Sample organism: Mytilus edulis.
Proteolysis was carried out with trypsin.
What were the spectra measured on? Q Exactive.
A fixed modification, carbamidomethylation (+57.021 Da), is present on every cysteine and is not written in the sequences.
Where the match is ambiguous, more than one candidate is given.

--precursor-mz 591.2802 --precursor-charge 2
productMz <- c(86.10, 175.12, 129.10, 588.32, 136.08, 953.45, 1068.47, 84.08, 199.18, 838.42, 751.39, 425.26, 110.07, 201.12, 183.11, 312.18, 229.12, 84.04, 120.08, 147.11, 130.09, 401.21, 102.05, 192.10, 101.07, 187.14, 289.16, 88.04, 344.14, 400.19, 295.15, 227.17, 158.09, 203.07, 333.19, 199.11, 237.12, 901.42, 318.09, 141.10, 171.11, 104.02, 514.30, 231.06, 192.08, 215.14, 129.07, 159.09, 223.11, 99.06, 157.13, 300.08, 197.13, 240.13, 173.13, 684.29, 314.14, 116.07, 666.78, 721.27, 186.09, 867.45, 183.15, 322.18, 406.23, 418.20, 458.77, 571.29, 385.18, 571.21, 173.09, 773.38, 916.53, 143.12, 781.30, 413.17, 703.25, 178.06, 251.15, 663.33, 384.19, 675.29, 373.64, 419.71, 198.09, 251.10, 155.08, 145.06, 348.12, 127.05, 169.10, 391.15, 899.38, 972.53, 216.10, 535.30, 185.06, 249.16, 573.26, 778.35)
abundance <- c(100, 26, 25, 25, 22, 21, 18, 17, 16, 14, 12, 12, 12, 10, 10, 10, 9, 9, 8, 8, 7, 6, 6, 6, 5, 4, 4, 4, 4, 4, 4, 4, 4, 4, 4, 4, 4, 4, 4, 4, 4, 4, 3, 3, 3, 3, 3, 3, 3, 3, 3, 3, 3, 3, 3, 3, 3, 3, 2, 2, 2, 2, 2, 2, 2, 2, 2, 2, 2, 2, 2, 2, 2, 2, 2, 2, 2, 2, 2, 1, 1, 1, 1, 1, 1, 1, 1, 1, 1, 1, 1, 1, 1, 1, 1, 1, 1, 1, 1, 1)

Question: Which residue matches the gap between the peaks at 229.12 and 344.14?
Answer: Difference 115.02, in line with aspartate (D) (residue mass 115.03).

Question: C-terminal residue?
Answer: R (arginine).

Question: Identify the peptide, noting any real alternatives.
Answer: LDDSYYLHR
Certainty: 99%

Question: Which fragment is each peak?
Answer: 175.12 [y1]; 312.18 [y2]; 425.26 [y3]; 588.32 [y4]; 751.39 [y5]; 838.42 [y6]; 419.71 [y6²⁺]; 953.45 [y7]; 1068.47 [y8]; 229.12 [b2]; 344.14 [b3]; 158.09 [y1-NH3]; 295.15 [y2-NH3]; 571.29 [y4-NH3]; 413.17 [b4-H2O]; 201.12 [a2]; 185.06 [internal DS-H2O]; 203.07 [internal DS]; 223.11 [internal SY-CO]; 231.06 [internal DD]; 251.10 [internal SY]; 251.15 [internal LH]; 300.08 [internal DDS-H2O]; 318.09 [internal DDS]; 86.10 [imm(L/I)]; 88.04 [imm(D)]; 110.07 [imm(H)]; 136.08 [imm(Y)]

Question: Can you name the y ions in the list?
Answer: y1, y2, y3, y4, y5, y6, y7 and y8.